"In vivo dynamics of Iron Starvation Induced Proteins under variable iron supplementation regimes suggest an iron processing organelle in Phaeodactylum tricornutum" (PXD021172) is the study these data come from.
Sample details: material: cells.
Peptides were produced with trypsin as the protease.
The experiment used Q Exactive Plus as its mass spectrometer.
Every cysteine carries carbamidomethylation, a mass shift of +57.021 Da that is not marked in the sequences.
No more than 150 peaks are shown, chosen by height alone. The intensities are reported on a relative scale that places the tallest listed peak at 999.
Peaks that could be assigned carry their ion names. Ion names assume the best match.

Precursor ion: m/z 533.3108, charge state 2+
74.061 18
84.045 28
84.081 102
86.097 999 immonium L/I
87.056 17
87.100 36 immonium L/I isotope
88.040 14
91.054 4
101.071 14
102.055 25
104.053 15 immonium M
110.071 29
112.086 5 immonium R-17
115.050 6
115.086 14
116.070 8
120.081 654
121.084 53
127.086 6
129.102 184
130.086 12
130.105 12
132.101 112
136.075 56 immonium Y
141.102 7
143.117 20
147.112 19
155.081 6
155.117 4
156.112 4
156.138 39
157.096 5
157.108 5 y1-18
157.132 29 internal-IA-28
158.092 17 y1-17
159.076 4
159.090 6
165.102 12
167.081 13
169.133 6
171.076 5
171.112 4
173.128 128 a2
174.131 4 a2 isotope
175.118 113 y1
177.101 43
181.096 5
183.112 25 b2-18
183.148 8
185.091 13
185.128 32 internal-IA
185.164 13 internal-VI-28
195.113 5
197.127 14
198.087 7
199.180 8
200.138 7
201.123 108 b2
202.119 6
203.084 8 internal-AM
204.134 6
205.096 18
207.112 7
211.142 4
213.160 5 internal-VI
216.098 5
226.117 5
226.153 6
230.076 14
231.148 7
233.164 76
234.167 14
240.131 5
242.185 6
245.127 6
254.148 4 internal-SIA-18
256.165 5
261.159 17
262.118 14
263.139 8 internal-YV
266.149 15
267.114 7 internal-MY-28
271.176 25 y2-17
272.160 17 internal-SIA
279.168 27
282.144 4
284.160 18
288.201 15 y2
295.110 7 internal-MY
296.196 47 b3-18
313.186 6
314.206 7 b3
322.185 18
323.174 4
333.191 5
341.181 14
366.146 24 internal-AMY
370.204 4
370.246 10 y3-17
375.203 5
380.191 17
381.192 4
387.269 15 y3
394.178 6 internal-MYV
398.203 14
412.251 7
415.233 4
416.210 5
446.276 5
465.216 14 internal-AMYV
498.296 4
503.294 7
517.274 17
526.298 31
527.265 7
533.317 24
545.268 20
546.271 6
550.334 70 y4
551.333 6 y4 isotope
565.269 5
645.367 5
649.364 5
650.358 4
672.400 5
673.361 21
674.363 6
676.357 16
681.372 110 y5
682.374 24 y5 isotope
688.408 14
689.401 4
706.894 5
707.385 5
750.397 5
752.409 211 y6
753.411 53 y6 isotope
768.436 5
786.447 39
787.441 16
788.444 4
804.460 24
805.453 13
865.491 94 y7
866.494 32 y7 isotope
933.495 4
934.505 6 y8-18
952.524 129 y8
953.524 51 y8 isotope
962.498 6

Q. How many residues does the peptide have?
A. The peptide is 9 residues long.

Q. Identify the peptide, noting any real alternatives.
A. {"ISIAMYVIR": "99%"}

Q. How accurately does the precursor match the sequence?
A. That is an error of +1.7 ppm, since the calculated m/z is 533.3099.